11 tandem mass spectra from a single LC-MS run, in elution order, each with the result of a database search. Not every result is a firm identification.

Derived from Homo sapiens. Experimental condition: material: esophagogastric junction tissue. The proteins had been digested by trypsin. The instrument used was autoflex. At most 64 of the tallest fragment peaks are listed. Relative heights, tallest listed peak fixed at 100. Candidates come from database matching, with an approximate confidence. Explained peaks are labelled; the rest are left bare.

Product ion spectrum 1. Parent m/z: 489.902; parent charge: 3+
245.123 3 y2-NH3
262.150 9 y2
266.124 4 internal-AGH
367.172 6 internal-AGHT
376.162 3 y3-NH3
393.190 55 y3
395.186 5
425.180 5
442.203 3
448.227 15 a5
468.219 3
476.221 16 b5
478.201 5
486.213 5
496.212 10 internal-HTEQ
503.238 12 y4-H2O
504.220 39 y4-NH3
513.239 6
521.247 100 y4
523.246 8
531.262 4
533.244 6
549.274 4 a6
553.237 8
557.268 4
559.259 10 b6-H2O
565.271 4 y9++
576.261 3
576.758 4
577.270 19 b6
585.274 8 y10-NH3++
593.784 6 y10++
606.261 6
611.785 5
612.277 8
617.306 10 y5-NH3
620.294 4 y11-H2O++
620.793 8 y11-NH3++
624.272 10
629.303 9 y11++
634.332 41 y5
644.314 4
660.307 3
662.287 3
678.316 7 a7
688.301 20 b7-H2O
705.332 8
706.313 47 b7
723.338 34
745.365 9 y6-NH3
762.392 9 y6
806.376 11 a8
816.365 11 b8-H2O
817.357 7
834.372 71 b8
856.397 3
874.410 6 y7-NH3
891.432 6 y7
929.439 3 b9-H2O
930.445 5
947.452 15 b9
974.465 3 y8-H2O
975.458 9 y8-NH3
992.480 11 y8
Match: [-18.0106]-EVAGHTEQLQMSR (75%)

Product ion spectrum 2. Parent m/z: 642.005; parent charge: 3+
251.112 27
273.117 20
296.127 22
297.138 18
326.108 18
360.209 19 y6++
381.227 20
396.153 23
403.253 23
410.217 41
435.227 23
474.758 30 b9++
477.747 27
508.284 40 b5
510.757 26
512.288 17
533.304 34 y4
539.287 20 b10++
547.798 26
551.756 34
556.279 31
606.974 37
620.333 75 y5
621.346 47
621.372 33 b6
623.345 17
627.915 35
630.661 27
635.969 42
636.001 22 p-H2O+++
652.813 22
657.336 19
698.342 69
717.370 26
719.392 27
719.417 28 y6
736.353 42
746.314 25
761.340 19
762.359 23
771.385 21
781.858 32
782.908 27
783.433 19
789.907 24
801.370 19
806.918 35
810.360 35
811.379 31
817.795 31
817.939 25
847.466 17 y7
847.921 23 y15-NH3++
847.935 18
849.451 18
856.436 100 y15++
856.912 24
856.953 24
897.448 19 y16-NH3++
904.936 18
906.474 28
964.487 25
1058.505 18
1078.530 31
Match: LVTGHIPTEEQVSWLSK (99%)

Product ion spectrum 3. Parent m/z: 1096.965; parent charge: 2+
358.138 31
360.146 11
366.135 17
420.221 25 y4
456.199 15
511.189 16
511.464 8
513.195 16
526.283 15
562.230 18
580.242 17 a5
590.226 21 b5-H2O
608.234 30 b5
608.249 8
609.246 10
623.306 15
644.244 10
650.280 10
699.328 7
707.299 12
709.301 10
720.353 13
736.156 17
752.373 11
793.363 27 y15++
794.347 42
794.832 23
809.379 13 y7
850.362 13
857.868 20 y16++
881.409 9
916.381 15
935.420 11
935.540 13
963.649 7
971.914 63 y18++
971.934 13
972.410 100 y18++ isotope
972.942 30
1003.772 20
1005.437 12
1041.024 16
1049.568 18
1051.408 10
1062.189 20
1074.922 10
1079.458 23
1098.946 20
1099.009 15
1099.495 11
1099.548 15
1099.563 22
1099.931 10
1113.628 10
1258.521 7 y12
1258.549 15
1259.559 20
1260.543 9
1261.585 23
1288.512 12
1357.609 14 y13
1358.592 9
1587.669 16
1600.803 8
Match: SYPMEPMVN[+0.9840]GGGYPYESASR (80%)

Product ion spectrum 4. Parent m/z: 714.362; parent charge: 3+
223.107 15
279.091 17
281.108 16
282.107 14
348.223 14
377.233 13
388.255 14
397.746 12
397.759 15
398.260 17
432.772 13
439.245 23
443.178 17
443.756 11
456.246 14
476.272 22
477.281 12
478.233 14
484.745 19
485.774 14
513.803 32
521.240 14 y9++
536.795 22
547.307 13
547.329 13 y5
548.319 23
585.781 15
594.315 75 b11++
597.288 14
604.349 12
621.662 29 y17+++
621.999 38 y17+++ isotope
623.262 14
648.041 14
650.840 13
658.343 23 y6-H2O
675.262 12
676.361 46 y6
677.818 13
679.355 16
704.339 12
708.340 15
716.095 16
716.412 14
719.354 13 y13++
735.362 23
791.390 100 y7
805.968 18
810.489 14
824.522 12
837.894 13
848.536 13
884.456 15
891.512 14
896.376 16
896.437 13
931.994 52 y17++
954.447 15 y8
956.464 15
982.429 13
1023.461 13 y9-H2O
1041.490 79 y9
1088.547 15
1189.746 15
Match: YDPSLKPLSVSYDQ[+0.9840]ATSLR (85%)

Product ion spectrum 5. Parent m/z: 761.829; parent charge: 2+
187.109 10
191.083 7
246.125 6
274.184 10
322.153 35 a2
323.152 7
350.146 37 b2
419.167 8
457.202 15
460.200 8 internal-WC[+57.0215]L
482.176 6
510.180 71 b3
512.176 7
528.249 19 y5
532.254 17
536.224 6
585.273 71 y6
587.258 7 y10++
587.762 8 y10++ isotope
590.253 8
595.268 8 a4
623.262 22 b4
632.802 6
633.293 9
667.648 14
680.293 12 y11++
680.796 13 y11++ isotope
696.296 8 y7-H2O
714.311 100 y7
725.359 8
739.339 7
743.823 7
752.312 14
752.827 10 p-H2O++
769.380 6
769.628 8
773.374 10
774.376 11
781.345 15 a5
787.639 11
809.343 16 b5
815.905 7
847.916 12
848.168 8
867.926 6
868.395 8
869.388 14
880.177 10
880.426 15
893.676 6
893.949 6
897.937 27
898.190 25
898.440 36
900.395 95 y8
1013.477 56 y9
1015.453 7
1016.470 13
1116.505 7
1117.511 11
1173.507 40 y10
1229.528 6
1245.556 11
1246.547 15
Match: YWC[+57.0215]LWEGAQN[-17.0265]GR (45%); alternatively YWC[+57.0215]LWEGAQ[-17.0265]NGR (25%)

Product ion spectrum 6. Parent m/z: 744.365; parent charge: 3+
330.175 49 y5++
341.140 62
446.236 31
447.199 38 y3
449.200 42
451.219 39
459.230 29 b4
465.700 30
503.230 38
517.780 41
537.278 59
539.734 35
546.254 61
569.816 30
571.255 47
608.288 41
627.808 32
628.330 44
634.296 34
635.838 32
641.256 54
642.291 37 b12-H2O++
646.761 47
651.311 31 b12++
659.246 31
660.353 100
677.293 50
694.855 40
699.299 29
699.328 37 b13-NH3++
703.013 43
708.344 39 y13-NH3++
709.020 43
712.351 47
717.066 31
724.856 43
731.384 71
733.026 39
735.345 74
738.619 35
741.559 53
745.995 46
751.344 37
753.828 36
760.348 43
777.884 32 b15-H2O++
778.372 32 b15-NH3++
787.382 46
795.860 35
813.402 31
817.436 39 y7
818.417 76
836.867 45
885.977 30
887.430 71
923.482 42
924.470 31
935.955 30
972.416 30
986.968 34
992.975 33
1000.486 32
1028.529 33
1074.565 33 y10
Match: LKGC[+57.0215]PNEPNFGSLSALVYQH (50%)

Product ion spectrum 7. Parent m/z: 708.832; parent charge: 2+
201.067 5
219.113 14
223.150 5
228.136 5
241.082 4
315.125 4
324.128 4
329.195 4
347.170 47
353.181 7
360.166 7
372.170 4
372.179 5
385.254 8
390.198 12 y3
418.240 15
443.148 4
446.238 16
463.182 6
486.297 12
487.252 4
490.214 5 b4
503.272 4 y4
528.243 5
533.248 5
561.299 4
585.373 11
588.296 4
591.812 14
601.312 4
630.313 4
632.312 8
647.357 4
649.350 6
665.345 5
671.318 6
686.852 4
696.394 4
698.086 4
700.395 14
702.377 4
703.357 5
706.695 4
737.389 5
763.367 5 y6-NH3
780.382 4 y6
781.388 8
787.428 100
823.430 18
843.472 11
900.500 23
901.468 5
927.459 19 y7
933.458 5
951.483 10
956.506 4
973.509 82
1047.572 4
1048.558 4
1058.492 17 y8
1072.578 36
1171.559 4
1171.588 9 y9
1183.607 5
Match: NMIMFNYLDQK (85%)

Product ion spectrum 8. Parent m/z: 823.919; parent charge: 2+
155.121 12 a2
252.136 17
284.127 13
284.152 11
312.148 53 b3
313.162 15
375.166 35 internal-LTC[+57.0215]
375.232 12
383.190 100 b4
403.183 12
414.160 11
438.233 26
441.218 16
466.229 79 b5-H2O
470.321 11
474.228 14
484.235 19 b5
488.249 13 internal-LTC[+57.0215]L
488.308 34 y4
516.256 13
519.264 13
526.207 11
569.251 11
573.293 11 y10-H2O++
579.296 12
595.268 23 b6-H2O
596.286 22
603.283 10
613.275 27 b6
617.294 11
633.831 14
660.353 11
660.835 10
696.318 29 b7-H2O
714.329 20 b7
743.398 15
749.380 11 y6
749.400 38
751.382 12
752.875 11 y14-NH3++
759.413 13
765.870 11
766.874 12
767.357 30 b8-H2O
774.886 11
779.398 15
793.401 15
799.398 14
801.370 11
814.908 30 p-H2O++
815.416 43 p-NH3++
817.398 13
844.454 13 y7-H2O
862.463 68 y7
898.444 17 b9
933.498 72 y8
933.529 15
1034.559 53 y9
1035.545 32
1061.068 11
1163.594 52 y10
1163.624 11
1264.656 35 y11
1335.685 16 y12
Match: [+26.0157]-VGEATETALTC[+57.0215]LVEK (90%)

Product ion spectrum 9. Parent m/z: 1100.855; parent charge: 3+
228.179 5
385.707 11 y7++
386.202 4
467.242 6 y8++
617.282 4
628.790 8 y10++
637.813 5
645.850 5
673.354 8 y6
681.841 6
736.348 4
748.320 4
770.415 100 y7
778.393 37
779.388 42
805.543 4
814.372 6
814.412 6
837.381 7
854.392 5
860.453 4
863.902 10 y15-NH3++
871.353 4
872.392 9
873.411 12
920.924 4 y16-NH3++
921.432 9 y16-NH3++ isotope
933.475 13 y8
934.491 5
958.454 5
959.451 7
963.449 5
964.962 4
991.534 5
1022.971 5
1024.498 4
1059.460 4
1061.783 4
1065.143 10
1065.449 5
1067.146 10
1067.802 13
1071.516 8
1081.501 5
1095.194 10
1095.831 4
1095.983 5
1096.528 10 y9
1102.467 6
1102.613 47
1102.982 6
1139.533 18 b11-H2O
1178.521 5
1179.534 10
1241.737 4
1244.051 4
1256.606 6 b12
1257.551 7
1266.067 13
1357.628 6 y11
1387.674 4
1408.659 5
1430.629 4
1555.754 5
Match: SPIFGPEEVNSVEGNSVSITC[+57.0215]YYPPTSVNR at M+1 (30%); alternatively SPIFGPEEVNSVEGN[+0.9840]SVSITC[+57.0215]YYPPTSVNR (25%)

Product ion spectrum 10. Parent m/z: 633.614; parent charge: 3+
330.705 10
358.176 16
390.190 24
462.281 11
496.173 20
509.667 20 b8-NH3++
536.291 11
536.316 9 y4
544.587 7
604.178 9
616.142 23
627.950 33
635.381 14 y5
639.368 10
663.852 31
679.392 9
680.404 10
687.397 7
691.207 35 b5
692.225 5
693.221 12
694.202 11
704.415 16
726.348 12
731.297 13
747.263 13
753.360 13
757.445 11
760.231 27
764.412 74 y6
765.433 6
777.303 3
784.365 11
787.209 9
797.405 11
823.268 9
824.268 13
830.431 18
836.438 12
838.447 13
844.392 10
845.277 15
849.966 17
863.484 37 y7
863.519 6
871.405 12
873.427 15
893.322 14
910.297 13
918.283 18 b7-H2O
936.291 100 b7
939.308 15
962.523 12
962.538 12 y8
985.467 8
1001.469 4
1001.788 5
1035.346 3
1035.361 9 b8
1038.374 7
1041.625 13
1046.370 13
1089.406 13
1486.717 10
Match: DYHDC[+57.0215]MNVVEVFLEK at M+1 (90%)

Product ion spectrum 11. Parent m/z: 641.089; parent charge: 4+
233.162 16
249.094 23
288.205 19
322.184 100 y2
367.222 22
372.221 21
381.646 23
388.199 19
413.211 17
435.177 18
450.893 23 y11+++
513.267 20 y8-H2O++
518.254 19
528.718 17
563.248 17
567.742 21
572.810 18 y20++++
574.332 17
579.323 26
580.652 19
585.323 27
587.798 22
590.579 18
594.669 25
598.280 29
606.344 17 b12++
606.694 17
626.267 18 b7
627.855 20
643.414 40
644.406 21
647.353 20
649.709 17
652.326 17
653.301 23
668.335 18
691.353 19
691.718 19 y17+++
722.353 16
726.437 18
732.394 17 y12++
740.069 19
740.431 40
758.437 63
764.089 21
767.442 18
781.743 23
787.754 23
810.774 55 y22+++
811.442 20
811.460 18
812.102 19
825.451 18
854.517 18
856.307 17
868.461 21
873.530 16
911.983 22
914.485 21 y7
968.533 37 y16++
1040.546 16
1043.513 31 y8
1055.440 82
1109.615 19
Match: MAAAGSHLLFVLHGLEHLNLDFR (25%)